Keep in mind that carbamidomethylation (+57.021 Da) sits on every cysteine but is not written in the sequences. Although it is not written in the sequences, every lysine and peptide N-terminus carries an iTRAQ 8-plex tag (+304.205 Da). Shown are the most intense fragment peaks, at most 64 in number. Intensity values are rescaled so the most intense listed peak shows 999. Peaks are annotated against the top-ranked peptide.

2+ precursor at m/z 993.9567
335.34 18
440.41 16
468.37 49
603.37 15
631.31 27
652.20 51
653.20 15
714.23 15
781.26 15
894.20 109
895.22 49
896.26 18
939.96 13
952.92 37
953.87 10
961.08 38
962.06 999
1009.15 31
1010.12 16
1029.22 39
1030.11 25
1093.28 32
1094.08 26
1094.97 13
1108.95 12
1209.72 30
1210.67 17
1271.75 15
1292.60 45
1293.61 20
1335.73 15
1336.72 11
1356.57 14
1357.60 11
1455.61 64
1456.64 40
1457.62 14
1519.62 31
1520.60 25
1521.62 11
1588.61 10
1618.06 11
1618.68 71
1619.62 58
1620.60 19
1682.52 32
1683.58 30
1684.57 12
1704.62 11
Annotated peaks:
652.20 y5
894.20 y7
1209.72 y10
1519.62 y12
468.37 b1
631.31 b2
1093.28 b6
653.20 y5 isotope
895.22 y7 isotope
1210.67 y10 isotope
1520.60 y12 isotope
Suggested sequence: YYM(ox)TVDIESTECR - 0.99
PTMs: oxidation on M3 | Chemical formula: C77[13C]7H131N20[15N]O30S2 | Explained intensity: 19%

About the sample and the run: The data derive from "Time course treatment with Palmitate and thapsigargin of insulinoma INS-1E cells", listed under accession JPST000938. Sample from Rattus rattus. Sample conditions: material: INS-1E insulinoma cells; strain: INS-1E. Proteolysis was carried out with trypsin. Mass spectrometer LTQ Orbitrap Velos, fragmentation CID. Expect fragment mass errors of up to 0.5 m/z.